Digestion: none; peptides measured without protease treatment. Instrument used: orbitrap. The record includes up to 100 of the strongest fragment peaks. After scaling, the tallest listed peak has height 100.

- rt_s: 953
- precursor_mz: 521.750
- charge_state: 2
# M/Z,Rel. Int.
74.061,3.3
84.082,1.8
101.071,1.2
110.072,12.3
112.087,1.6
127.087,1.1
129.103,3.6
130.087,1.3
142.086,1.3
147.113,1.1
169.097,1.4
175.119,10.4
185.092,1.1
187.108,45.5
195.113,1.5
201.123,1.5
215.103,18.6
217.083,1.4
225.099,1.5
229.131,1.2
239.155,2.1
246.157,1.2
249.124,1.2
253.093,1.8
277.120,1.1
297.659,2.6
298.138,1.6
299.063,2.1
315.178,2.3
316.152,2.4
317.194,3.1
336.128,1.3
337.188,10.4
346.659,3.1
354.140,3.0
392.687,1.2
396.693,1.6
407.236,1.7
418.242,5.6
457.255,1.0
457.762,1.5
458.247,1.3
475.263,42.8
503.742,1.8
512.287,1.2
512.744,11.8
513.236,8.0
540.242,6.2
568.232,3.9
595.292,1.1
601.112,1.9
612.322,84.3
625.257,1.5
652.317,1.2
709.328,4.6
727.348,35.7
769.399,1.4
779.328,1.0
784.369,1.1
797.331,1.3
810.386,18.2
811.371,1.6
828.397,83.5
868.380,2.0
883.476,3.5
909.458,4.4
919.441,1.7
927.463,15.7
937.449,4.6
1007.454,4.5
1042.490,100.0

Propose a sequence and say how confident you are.
DVTDHGTAAR
Estimated confidence: 0.99
Also possible: none

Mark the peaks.
m/z 74.061: immonium T
m/z 110.072: immonium H
m/z 112.087: immonium R-NH3
m/z 175.119: y_1
m/z 187.108: a_2
m/z 201.123: internal-VT
m/z 215.103: b_2
m/z 217.083: internal-TD
m/z 225.099: internal-DH-CO
m/z 229.131: y_2-NH3
m/z 246.157: y_2
m/z 253.093: internal-DH
m/z 297.659: y_6-H2O^2+
m/z 298.138: b_3-H2O
m/z 316.152: b_3
m/z 317.194: y_3
m/z 336.128: internal-TDH-H2O
m/z 354.140: internal-TDH
m/z 418.242: y_4
m/z 457.255: y_5-H2O
m/z 475.263: y_5
m/z 512.744: precursor-H2O^2+
m/z 513.236: precursor-NH3^2+
m/z 540.242: a_5
m/z 568.232: b_5
m/z 595.292: y_6-NH3
m/z 612.322: y_6
m/z 625.257: b_6
m/z 727.348: y_7
m/z 779.328: b_8-H2O
m/z 810.386: y_8-H2O
m/z 811.371: y_8-NH3
m/z 828.397: y_8
m/z 868.380: b_9
m/z 909.458: y_9-H2O
m/z 927.463: y_9
m/z 1042.490: precursor

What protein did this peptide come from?
Centrosomal protein of 68 kDa (CEP68, Q76N32), residues 646 to 655.